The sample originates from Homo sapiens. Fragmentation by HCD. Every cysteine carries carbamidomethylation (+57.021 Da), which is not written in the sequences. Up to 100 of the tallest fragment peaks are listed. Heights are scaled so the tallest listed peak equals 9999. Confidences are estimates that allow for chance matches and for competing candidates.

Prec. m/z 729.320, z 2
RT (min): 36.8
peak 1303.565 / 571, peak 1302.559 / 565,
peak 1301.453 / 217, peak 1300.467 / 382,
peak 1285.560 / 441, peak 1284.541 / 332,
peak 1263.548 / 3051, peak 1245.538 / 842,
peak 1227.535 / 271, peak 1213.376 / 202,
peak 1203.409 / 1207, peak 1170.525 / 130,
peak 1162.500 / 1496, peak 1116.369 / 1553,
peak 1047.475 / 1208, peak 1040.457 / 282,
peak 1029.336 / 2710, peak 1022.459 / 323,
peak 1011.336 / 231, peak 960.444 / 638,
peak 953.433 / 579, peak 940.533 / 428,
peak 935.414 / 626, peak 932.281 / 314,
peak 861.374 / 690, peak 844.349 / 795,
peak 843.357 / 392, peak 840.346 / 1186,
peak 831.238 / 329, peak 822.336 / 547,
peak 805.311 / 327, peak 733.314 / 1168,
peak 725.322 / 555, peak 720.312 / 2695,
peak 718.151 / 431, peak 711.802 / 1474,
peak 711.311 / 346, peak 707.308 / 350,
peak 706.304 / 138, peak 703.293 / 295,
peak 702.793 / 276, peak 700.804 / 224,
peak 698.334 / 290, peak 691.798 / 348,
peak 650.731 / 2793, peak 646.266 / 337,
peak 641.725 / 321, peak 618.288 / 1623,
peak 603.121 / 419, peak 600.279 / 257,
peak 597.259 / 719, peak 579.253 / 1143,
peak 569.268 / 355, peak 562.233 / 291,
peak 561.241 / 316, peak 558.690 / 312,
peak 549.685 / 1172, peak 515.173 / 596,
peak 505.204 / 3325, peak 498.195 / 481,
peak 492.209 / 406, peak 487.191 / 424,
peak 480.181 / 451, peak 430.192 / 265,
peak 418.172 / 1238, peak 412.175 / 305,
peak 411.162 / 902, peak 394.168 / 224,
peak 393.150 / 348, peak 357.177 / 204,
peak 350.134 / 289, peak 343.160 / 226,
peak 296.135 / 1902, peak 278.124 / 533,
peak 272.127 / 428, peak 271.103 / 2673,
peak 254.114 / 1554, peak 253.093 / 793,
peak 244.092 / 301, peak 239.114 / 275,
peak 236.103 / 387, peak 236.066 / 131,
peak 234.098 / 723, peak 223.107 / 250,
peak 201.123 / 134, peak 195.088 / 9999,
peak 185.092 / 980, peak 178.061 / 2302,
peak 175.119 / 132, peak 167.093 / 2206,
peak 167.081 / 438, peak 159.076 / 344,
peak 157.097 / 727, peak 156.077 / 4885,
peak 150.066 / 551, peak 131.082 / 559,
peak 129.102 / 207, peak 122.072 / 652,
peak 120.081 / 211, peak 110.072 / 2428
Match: GHTDSVQDISFDH (99%)
PTMs: none; Elemental formula: C61H88N18O24; Theoretical neutral mass: 1456.6219 Da; Intensity explained: 66%; Bond coverage: 12 of 12; Neutral mass: 1456.625 Da; Order not fixed by the main ion series: none
Peak labels:
m/z 156.077: y1
m/z 271.103: y2
m/z 418.172: y3
m/z 505.204: y4
m/z 618.288: y5
m/z 733.314: y6
m/z 861.374: y7
m/z 960.444: y8
m/z 1047.475: y9
m/z 1162.500: y10
m/z 1263.548: y11
m/z 700.804: y12²⁺
m/z 195.088: b2
m/z 296.135: b3
m/z 411.162: b4
m/z 498.195: b5
m/z 597.259: b6
m/z 725.322: b7
m/z 840.346: b8
m/z 953.433: b9
m/z 1040.457: b10
m/z 1302.559: b12
m/z 253.093: y2-H2O
m/z 487.191: y4-H2O
m/z 600.279: y5-H2O
m/z 843.357: y7-H2O
m/z 844.349: y7-NH3
m/z 1245.538: y11-H2O
m/z 691.798: y12-H2O²⁺
m/z 278.124: b3-H2O
m/z 393.150: b4-H2O
m/z 480.181: b5-H2O
m/z 579.253: b6-H2O
m/z 707.308: b7-H2O
m/z 822.336: b8-H2O
m/z 935.414: b9-H2O
m/z 1022.459: b10-H2O
m/z 1284.541: b12-H2O
m/z 167.093: a2
m/z 569.268: a6
m/z 720.312: precursor-H2O²⁺
m/z 201.123: internal-IS
m/z 239.114: internal-HT
m/z 244.092: internal-QD
m/z 343.160: internal-VQD
m/z 350.134: internal-SFD
m/z 357.177: internal-QDI
m/z 430.192: internal-DSVQ
m/z 110.072: imm(H)
m/z 120.081: imm(F)
m/z 1303.565: b12+i